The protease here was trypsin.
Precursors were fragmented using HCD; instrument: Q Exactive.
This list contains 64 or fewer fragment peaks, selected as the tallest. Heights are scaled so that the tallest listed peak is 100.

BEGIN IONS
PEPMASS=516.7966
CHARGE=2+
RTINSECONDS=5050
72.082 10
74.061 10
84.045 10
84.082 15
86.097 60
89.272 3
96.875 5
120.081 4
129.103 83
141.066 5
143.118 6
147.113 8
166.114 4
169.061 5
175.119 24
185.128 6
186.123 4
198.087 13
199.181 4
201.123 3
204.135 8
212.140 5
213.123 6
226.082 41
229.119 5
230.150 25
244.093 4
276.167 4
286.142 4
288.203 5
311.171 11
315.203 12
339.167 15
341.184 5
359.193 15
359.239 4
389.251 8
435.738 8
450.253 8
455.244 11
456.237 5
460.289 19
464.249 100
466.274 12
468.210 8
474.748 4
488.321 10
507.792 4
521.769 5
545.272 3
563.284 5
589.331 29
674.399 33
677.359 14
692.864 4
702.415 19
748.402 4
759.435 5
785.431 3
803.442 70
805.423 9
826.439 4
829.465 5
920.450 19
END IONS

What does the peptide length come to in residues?
Its length is 8 residues.

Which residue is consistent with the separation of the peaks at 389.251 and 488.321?
The gap comes to 99.070. The residue that fits is valine (V), residue mass 99.068.

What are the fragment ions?
175.119 (y1 +R); 276.167 (y2 +T); 389.251 (y3 +I); 488.321 (y4 +V); 674.399 (y5 +W); 803.442 (y6 +E); 466.274 (y7 2+ +K); 230.150 (b2 +TK); 359.193 (b3 +E); 545.272 (b4 +W); 785.431 (y6-H2O); 212.140 (b2-H2O); 213.123 (b2-NH3); 341.184 (b3-H2O); 74.061 (a1); 507.792 (precursor-H2O 2+); 72.082 (imm. V); 84.045 (imm. E-H2O); 84.082 (imm. K-NH3); 86.097 (imm. L/I)

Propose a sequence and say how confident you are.
TKEWVITR
Estimated confidence: confident
Other candidates: -